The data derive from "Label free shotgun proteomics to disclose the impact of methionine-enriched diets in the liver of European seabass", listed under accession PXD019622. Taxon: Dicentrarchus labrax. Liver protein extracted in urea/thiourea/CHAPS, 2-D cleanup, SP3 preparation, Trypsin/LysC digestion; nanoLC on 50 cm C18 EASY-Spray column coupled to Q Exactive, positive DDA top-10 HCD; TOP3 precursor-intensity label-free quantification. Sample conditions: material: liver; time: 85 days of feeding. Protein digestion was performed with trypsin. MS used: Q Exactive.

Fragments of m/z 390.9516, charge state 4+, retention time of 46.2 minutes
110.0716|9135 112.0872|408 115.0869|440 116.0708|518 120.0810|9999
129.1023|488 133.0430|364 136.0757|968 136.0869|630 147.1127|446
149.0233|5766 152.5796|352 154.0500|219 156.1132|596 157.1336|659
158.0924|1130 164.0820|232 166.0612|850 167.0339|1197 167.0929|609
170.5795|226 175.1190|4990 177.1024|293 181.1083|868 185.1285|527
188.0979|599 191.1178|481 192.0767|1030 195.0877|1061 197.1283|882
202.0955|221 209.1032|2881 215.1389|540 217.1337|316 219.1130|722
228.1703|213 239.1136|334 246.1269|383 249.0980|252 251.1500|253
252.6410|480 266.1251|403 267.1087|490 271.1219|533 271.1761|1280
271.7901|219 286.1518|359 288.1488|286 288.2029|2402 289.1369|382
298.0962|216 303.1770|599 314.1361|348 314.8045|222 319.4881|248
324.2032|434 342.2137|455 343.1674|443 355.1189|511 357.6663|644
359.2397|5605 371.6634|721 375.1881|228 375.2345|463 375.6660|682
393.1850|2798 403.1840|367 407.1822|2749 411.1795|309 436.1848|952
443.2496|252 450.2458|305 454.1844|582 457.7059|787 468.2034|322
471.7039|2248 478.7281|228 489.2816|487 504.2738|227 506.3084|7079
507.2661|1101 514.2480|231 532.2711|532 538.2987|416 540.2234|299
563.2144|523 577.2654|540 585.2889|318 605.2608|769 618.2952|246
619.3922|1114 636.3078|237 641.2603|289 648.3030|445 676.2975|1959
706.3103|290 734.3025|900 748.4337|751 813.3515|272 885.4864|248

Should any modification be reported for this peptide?
Yes. The peptide carries the following: carbamidomethylation on C5.

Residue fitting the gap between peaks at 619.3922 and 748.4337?
Between the peaks lies a gap of 129.0415, matching glutamate (E), for which the residue mass is 129.0426.

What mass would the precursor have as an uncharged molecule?
Evaluating 4 × (m/z − 1.00728) gives 1559.777 Da.

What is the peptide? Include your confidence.
AHGHC(cam)LHEIFALR [99%]

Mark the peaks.
120.0810,F immonium
110.0716,H immonium
506.3084,y4
359.2397,y3
175.1190,y1
209.1032,b2
407.1822,b7^2
288.2029,y2
471.7039,b8^2
676.2975,b6
271.1761,y2-NH3
158.0924,y1-NH3
619.3922,y5
195.0877,int HG
181.1083,a2
748.4337,y6
219.1130,int FA
157.1336,int AL-CO
167.0929,int HG-CO
185.1285,int AL
563.2144,b5
355.1189,int GHC(cam)
267.1087,int HE
489.2816,y4-NH3
191.1178,int FA-CO
342.2137,y3-NH3
648.3030,a6
112.0872,R-NH3 immonium
266.1251,b3
403.1840,b4
133.0430,C(cam) immonium
239.1136,int HE-CO
468.2034,int GHC(cam)L
411.1795,int HC(cam)L
540.2234,int C(cam)LHE
813.3515,b7
251.1500,int LH
443.2496,y7^2
249.0980,int HE-H2O
885.4864,y7
375.1881,a4
314.8045,b8^3
202.0955,b4^2
271.7901,b7^3
298.0962,int HC(cam)
Likely co-fragmented peptide: MRPFEGFQR, 3+, precursor 389.86. Ions: b2 288.1488, y2 303.1770, y3 450.2458, y4 507.2661, b4 532.2711, y5 636.3078